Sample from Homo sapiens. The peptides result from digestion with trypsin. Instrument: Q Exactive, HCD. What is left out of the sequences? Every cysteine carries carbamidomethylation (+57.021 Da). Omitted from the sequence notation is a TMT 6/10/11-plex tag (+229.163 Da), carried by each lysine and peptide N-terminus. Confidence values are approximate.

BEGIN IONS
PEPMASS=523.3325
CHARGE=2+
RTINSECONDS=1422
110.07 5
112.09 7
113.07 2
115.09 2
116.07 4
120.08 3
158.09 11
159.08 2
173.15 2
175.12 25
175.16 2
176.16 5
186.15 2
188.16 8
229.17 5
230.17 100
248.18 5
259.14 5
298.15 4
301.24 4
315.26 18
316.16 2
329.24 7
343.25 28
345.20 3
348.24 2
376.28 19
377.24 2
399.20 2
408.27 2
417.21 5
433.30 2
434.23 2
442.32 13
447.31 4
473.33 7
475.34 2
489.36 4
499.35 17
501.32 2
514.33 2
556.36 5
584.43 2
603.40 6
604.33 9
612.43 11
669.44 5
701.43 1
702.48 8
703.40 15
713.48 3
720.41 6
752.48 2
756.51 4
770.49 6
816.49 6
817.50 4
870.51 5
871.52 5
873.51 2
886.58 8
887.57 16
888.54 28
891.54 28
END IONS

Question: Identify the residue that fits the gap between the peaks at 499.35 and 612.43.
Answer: The gap comes to 113.08. The residue that fits is leucine or isoleucine (L/I), residue mass 113.08.

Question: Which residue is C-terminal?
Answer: R = arginine.

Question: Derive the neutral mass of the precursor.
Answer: 1044.650 Da; that is (m/z − 1.00728) times 2.

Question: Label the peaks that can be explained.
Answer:
m/z 175.12: y1
m/z 434.23: y4
m/z 604.33: y6
m/z 703.40: y7
m/z 343.25: b1
m/z 442.32: b2
m/z 499.35: b3
m/z 612.43: b4
m/z 713.48: b5
m/z 770.49: b6
m/z 158.09: y1-NH3
m/z 259.14: y2-NH3
m/z 316.16: y3-NH3
m/z 417.21: y4-NH3
m/z 752.48: b6-H2O
m/z 315.26: a1
m/z 584.43: a4
m/z 514.33: p-H2O++
m/z 112.09: R-NH3 immonium
m/z 230.17: tag ion

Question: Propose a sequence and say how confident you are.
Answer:
* LVGLTGTR (0.99)